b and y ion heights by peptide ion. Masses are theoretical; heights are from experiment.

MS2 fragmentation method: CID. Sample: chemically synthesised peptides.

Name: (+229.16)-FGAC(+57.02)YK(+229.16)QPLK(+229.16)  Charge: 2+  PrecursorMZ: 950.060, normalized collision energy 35
376.276 29 y_1
377.239 10 b_1
434.260 8 b_2
489.360 5 y_2
505.297 12 b_3
536.368 2 y_5^2+
586.413 76 y_3
593.328 3 b_6^2+
617.900 2 y_6^2+
657.357 20 b_7^2+
665.328 10 b_4
697.915 22 y_7^2+
705.884 4 b_8^2+
714.471 13 y_4
733.434 6 y_8^2+
761.944 46 y_9^2+
828.391 10 b_5
1071.729 16 y_5
1185.649 35 b_6
1234.792 15 y_6
1313.708 100 b_7
1394.823 12 y_7
1410.760 2 b_8
1465.860 5 y_8
1522.882 27 y_9
1523.844 42 b_9

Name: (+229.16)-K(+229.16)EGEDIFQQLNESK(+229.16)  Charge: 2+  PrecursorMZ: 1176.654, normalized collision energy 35
376.276 4 y_1
463.308 10 y_2
587.428 15 b_1
592.350 7 y_3
703.390 6 b_8^2+
706.393 19 y_4
716.471 17 b_2
767.419 4 b_9^2+
773.492 4 b_3
819.477 14 y_5
880.983 3 b_11^2+
883.444 1 y_13^2+
902.535 17 b_4
945.504 15 b_12^2+
947.536 11 y_6
989.020 2 b_13^2+
1017.562 100 b_5
1075.594 14 y_7
1130.646 21 b_6
1222.663 22 y_8
1277.714 15 b_7
1335.747 80 y_9
1405.773 25 b_8
1450.774 21 y_10
1533.831 25 b_9
1579.817 3 y_11
1636.838 31 y_12
1646.915 13 b_10
1760.958 9 b_11
1765.881 15 y_13
1890.001 22 b_12
1977.033 5 b_13

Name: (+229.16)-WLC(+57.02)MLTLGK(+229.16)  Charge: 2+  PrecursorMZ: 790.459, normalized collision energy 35
376.276 100 y_1
416.250 63 b_1
433.297 82 y_2
446.280 3 y_6^2+
529.334 59 b_2
546.381 71 y_3
647.429 84 y_4
689.364 47 b_3
760.513 75 y_5
820.405 51 b_4
891.553 38 y_6
933.489 50 b_5
1034.536 53 b_6
1051.584 82 y_7
1147.620 36 b_7
1164.668 76 y_8
1204.642 47 b_8

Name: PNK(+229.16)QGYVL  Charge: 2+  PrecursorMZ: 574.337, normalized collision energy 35
212.103 6 b_2
231.170 5 y_2
349.213 25 b_4^2+
377.724 3 b_5^2+
394.234 3 y_3
451.255 58 y_4
459.256 88 b_6^2+
468.789 1 y_6^2+
508.790 100 b_7^2+
525.811 5 y_7^2+
569.361 11 b_3
697.419 15 b_4
754.441 8 b_5
917.504 7 b_6
936.572 7 y_6

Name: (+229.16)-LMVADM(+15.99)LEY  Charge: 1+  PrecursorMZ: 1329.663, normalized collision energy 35
474.295 12 b_2
573.363 17 b_3
644.400 13 b_4
759.427 77 b_5
856.376 1 y_7
906.463 20 b_6
987.416 3 y_8
1019.547 36 b_7
1148.589 100 b_8